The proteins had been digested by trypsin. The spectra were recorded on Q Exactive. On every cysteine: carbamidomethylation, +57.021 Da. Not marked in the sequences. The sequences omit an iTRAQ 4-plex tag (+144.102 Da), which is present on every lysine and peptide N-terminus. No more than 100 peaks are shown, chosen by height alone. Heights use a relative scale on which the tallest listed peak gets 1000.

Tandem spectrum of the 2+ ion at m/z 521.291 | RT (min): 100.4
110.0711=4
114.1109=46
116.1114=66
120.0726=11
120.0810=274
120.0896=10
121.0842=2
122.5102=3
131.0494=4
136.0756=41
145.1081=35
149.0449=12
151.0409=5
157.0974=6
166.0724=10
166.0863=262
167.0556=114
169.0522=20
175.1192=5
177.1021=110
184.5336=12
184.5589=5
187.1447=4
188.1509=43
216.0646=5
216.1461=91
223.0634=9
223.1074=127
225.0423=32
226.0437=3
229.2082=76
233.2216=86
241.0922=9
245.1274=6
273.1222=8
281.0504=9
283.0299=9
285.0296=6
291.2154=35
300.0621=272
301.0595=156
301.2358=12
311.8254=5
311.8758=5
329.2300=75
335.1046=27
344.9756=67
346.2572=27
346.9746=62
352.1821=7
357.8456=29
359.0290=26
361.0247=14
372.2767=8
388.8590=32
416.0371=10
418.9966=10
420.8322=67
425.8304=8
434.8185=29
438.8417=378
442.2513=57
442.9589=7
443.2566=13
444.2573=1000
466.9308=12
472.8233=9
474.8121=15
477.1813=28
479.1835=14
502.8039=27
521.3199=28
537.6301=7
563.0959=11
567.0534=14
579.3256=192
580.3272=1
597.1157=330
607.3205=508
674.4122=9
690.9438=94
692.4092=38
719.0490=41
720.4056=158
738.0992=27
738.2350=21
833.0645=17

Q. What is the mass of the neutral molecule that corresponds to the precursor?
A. The value is 1040.567 Da, the product of (m/z − 1.00728) and 2.

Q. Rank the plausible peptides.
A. ALDYLVGF (confidence 99%)

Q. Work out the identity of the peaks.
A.
166.0863	y1
223.1074	y2
216.1461	b1
329.2300	b2
444.2573	b3
607.3205	b4
720.4056	b5
188.1509	a1
301.2358	a2
579.3256	a4
692.4092	a5
157.0974	int(VG)
120.0810	immonium F
136.0756	immonium Y
145.1081	whole tag
114.1109	reporter
116.1114	reporter
121.0842	immonium F M+1
580.3272	a4 M+1

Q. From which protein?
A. DNA topoisomerase 1 (topA, A0AB74E9J4), residues 145 to 152.

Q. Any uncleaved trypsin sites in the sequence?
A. No.

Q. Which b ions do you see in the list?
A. b1, b2, b3, b4 and b5.

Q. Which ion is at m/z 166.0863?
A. The peak at m/z 166.0863 is y1: the last residue (F), charge 1+.